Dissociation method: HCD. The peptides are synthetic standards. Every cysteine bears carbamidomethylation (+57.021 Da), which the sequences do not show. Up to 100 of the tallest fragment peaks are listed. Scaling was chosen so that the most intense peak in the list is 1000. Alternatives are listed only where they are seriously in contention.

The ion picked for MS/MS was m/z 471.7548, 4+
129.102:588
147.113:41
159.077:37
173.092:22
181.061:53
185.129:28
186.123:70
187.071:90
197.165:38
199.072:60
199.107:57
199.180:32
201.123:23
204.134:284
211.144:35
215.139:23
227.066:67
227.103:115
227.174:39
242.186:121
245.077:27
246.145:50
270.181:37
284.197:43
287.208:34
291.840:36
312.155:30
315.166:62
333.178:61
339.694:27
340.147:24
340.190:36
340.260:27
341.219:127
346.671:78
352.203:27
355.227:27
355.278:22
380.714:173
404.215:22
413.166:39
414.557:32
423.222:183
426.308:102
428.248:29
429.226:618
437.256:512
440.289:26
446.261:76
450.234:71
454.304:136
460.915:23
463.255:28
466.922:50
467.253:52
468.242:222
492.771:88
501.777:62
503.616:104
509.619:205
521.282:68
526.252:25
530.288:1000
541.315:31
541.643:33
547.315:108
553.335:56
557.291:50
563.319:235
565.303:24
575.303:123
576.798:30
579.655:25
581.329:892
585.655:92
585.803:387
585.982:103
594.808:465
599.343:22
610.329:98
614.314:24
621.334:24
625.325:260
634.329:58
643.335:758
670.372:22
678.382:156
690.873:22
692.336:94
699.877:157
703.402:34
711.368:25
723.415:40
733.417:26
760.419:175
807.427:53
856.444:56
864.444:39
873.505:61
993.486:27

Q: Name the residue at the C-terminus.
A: K, that is, lysine.

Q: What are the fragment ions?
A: 147.113 -> y1+ +K | 204.134 -> y2+ +G | 333.178 -> y3+ +E | 446.261 -> y4+ +I | 575.303 -> y5+ +E | 703.402 -> y6+ +K | 352.203 -> y6++ | 760.419 -> y7+ +G | 380.714 -> y7++ | 873.505 -> y8+ +L | 437.256 -> y8++ | 291.840 -> y8+++ | 501.777 -> y9++ +E | 530.288 -> y10++ +G | 594.808 -> y11++ +E | 643.335 -> y12++ +P | 429.226 -> y12+++ | 699.877 -> y13++ +L | 466.922 -> y13+++ | 509.619 -> y14+++ +K | 547.315 -> y15+++ +L | 585.655 -> y16+++ +D | 245.077 -> b2+ +ED | 599.343 -> b5+ +LKL | 129.102 -> y1-H2O+ | 186.123 -> y2-H2O+ | 315.166 -> y3-H2O+ | 428.248 -> y4-H2O+ | 557.291 -> y5-H2O+ | 492.771 -> y9-H2O++ | 521.282 -> y10-H2O++ | 585.803 -> y11-H2O++ | 634.329 -> y12-H2O++ | 690.873 -> y13-H2O++ | 227.066 -> b2-H2O+ | 340.147 -> b3-H2O+ | 468.242 -> b4-H2O+ | 581.329 -> b5-H2O+ | 678.382 -> b6-H2O+ | 339.694 -> b6-H2O++ | 340.190 -> b6-NH3++ | 807.427 -> b7-H2O+ | 404.215 -> b7-H2O++ | 864.444 -> b8-H2O+ | 993.486 -> b9-H2O+ | 711.368 -> b13-NH3++ | 467.253 -> precursor-H2O++++ | 159.077 -> int. EG-CO | 187.071 -> int. EG | 199.107 -> int. PE-CO | 211.144 -> int. LP | 227.103 -> int. PE | 242.186 -> int. LK | 413.166 -> int. PEGE | 526.252 -> int. PEGEL

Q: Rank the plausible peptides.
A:
#1 EDLKLPEGELGKEIEGK: near certain